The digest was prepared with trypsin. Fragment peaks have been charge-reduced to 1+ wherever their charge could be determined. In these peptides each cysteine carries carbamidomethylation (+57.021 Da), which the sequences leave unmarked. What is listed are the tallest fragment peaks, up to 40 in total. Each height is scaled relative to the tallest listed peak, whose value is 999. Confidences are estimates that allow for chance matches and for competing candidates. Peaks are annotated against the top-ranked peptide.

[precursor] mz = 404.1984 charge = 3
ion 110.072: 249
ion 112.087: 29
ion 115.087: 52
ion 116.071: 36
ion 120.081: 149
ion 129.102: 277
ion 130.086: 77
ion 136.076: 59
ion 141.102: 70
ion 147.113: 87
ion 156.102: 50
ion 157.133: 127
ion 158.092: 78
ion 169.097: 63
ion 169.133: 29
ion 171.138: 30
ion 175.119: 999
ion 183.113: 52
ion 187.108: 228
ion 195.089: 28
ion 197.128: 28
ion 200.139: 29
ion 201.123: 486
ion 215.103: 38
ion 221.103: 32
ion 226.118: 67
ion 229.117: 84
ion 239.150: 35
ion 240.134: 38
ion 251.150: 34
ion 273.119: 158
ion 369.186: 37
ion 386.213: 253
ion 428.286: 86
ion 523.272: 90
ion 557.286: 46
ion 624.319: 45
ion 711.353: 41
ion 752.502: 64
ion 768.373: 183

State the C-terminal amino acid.
Residue: arginine (R).

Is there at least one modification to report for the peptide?
No, there is none to report.

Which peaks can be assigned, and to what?
y1 +R at 175.119, y3 +PN at 386.213, y4 +H at 523.272, y5 +T at 624.319, y6 +S at 711.353, y7 +G at 768.373, b2 +DI at 229.117, y1-NH3 at 158.092, y3-NH3 at 369.186, a2 at 201.123, internal DV-CO at 187.108, internal DV at 215.103, H immonium at 110.072, R-NH3 immonium at 112.087

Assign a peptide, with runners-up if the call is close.
DIDVGSTHPNR
Match confidence: 99%

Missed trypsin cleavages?
There are none.

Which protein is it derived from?
Glycerophosphodiester phosphodiesterase 1-like isoform X1 (LOC118278522, A0A9R0F3X1, Spodoptera frugiperda), residues 172 to 182; it is shared, with other genes numbering 1.

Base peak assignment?
The peak at m/z 175.119 comes from y1, that is, the last residue (R), charge 1+.

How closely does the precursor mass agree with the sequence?
-0.4 ppm, based on a calculated m/z of 404.1985.